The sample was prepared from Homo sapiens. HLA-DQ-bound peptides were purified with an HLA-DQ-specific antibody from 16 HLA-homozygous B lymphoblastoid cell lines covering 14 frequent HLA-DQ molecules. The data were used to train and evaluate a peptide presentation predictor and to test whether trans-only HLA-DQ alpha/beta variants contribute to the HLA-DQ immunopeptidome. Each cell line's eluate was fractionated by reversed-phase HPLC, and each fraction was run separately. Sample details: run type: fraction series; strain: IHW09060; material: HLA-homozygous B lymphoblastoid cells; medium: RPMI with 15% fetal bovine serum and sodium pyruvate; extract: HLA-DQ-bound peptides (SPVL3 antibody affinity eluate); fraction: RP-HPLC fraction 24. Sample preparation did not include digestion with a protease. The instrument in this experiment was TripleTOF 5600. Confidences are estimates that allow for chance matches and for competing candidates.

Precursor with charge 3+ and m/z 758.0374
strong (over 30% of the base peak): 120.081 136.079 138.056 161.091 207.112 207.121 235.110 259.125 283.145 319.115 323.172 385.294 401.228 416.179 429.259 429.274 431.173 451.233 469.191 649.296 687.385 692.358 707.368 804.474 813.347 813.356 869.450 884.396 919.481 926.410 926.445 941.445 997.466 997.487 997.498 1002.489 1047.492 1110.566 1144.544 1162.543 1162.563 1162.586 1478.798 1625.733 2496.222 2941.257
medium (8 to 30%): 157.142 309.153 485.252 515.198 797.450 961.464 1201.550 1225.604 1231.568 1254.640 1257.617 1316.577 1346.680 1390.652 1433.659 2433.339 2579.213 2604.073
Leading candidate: AYDGKDYIALNEDLRSWTAA (prob. 70%); else AYDGKDYLALNEDLRSWTAA (prob. 15%)
Leucine and isoleucine cannot be told apart here.
Ions assigned under the best match:
136.079	Imm-Y
161.091	y2
207.112	a2
235.110	b2
259.125	b5-H2O++
416.179	internal DGKD
451.233	y8-H2O++
804.474	y7
813.347	b7
869.450	b15++
919.481	y8
926.410	b8
997.466	b9
1047.492	b18-H2O++
1110.566	b10
1144.544	y10-H2O
1162.543	y10
1257.617	y11-H2O
1346.680	y12